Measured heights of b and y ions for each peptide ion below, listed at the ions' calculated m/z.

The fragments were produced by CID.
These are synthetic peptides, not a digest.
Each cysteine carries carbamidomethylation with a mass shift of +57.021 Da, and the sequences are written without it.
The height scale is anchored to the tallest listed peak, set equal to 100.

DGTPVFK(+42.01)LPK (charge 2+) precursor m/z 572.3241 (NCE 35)
173.06,1 (b2);
244.17,12 (y2);
274.10,17 (b3);
357.25,10 (y3);
371.16,2 (b4);
435.78,100 (y7(2+));
450.74,2 (b8(2+));
470.22,9 (b5);
486.30,10 (y8(2+));
514.81,4 (y9(2+));
527.36,8 (y4);
617.29,3 (b6);
674.42,27 (y5);
773.49,5 (y6);
787.40,6 (b7);
870.54,71 (y7);
900.48,13 (b8);
997.54,2 (b9)

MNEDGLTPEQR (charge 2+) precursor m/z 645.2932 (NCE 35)
246.09,4 (b2);
303.18,4 (y2);
375.13,6 (b3);
432.22,2 (y3);
490.16,9 (b4);
522.75,2 (y9(2+));
529.27,100 (y4);
547.18,4 (b5);
579.77,4 (y10(2+));
630.32,67 (y5);
660.27,12 (b6);
743.40,19 (y6);
761.31,29 (b7);
800.43,18 (y7);
915.45,14 (y8);
987.41,2 (b9);
1044.50,13 (y9);
1115.47,4 (b10)

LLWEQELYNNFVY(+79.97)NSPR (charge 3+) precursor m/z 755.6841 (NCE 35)
227.18,4 (b2);
272.17,7 (y2);
358.64,4 (y5(2+));
359.20,7 (y3);
408.18,20 (y6(2+));
413.25,7 (b3);
473.25,19 (y4);
481.71,28 (y7(2+));
542.30,11 (b4);
595.75,31 (y9(2+));
670.36,16 (b5);
677.28,45 (y10(2+));
716.28,100 (y5);
733.83,31 (y11(2+));
798.35,18 (y12(2+));
799.40,20 (b6);
815.34,80 (y6);
862.38,16 (y13(2+));
912.48,36 (b7);
926.90,22 (y14(2+));
962.41,18 (y7);
1019.94,39 (y15(2+));
1075.55,28 (b8);
1076.46,16 (y8);
1189.59,9 (b9);
1190.50,4 (y9);
1303.63,18 (b10);
1450.70,9 (b11)

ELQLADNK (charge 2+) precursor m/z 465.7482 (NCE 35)
243.13,5 (b2);
261.16,18 (y2);
344.68,15 (y6(2+));
371.19,5 (b3);
376.18,82 (y3);
447.22,100 (y4);
484.28,4 (b4);
555.31,4 (b5);
560.30,60 (y5);
670.34,7 (b6);
688.36,19 (y6)

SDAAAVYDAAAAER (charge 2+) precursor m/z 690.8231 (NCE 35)
274.10,4 (b3);
304.16,5 (y2);
345.14,5 (b4);
375.20,14 (y3);
416.18,16 (b5);
446.24,28 (y4);
515.25,33 (b6);
517.27,14 (y5);
518.76,3 (y10(2+));
554.28,1 (y11(2+));
588.31,11 (y6);
589.79,5 (y12(2+));
678.31,7 (b7);
703.34,26 (y7);
793.34,6 (b8);
864.37,8 (b9);
866.40,100 (y8);
935.41,20 (b10);
965.47,38 (y9);
1006.45,12 (b11);
1036.51,19 (y10);
1077.48,8 (b12);
1107.54,3 (y11);
1206.53,4 (b13)